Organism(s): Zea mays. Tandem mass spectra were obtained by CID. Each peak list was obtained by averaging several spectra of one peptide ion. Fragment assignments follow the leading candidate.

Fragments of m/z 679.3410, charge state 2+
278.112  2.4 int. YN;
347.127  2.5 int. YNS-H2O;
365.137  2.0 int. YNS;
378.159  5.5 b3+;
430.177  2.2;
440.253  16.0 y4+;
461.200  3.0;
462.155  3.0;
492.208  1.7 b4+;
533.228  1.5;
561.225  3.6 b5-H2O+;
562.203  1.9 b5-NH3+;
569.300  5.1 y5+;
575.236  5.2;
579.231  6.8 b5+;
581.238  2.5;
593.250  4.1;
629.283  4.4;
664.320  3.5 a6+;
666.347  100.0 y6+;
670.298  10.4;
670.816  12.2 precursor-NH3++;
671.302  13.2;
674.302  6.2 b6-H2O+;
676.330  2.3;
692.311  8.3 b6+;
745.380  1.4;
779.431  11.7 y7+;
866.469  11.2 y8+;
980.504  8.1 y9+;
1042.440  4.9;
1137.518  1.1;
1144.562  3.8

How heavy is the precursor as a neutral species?
First m/z − 1.00728, then × 2: 1356.667 Da.

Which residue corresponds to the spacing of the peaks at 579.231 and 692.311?
The two peaks differ by 113.080; this matches leucine or isoleucine (L/I), residue mass 113.084.

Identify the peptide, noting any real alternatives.
VDYNSLPEPAPR
Estimated probability: 0.99

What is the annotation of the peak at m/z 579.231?
The peak at m/z 579.231 is assigned to b5+, which represents the first 5 residues (VDYNS), charge 1+.

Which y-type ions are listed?
y4, y5, y6, y7, y8 and y9.